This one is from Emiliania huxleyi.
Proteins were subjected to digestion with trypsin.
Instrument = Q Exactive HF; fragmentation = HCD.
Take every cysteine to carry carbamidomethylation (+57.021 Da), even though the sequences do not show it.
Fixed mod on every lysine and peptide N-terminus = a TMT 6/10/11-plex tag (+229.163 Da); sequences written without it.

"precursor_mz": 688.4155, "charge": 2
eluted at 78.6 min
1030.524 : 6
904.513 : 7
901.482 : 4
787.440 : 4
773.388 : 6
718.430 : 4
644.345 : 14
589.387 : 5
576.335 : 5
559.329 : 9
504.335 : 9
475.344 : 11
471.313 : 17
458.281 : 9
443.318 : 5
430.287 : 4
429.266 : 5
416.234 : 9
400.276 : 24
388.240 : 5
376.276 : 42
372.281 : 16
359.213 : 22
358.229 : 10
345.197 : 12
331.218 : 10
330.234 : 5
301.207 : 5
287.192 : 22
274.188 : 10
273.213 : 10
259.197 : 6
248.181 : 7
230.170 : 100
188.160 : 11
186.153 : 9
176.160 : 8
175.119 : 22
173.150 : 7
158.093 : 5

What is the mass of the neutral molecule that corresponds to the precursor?
1374.816 Da, the result of (m/z minus 1.00728) times 2.

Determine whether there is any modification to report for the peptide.
The answer is no.

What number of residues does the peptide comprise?
The peptide has 8 residues.

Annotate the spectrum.
m/z 376.276: y1 +K
m/z 475.344: y2 +V
m/z 589.387: y3 +N
m/z 718.430: y4 +E
m/z 359.213: b1 +E
m/z 458.281: b2 +V
m/z 559.329: b3 +T
m/z 787.440: b5 +VE
m/z 901.482: b6 +N
m/z 331.218: a1
m/z 430.287: a2
m/z 230.170: whole tag

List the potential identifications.
EVTVENVK [near certain]

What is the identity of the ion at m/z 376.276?
m/z 376.276 is assigned as y1, that is, the last residue (K), charge 1+.

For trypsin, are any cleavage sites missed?
Count: 0.

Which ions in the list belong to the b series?
b1, b2, b3, b5 and b6.